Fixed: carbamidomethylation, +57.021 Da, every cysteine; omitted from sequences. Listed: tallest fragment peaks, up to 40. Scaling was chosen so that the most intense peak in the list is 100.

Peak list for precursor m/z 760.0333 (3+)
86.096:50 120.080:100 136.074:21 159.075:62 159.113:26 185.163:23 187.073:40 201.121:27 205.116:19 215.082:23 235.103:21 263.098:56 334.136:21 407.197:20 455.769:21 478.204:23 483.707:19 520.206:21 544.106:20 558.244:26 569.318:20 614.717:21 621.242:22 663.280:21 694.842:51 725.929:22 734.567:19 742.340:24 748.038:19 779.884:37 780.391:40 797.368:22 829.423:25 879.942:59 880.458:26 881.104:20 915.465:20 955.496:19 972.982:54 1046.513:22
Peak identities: 86.096 immonium L/I; 120.080 immonium F; 159.075 a2+; 187.073 b2+; 334.136 b3+; 520.206 b5+; 621.242 b6+; 694.842 y12++; 779.884 y14++; 780.391 y14++ 13C; 829.423 y15++; 879.942 y16++; 915.465 y17++; 972.982 y18++; 1046.513 y19++
Peptide: ADFDATVGIHPTAAEEFVTMR 90%
Theoretical neutral mass: 2277.0736 Da
Error: +2.0 ppm
Share of listed intensity explained: 52%
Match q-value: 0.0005
Neutral mass: 2277.078 Da

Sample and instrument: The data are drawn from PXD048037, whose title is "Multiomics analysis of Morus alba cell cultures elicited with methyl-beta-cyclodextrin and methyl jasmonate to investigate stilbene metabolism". The sample derives from Morus alba. Sample details: material: suspension culture cells; extract: total protein, phenol extraction, tryptic digest; time: 24 h. Digestion: trypsin. Acquisition: CID on 6550 iFunnel Q-TOF LC/MS.